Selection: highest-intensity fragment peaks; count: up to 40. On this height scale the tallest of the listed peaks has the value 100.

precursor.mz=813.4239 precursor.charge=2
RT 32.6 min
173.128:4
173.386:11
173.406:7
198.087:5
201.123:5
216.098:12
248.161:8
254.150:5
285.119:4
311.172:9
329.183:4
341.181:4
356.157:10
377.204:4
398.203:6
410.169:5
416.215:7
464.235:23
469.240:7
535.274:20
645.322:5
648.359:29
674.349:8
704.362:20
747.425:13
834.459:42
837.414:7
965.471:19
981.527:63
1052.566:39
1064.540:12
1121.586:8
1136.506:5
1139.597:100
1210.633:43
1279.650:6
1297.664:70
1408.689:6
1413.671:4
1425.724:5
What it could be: {"LSQSASAFSVLASETK": "99%"}
PTMs: none; Calculated monoisotopic mass: 1624.8308 Da; Intensity explained: 85%; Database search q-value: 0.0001; Taxon: Ferrimicrobium acidiphilum; Observed mass: 1624.833 Da
Peaks accounted for:
mz,ion
173.128,a2
198.087,int(SQ-H2O)
201.123,b2
216.098,int(SQ)
248.161,y2
311.172,b3-H2O
329.183,b3
377.204,y3
398.203,b4-H2O
416.215,b4
464.235,y4
469.240,b5-H2O
535.274,y5
645.322,b7
648.359,y6
704.362,y14-H2O(2+)
747.425,y7
834.459,y8
981.527,y9
1052.566,y10
1121.586,y11-H2O
1139.597,y11
1210.633,y12
1279.650,y13-H2O
1297.664,y13
1408.689,y14-NH3
1425.724,y14

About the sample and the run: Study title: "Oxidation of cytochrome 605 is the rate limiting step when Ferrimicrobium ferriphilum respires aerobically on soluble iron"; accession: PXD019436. Sample: Ferrimicrobium acidiphilum DSM 19497. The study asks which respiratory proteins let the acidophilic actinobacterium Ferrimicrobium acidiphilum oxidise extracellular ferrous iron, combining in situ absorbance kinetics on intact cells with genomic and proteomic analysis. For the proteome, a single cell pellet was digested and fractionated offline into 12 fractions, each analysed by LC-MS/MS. Experimental condition: run type: fraction series; strain: DSM 19497; material: cells; fraction: basic reverse phase fraction 11. The sample was digested using trypsin. Acquisition details: instrument Orbitrap Fusion, fragmentation HCD.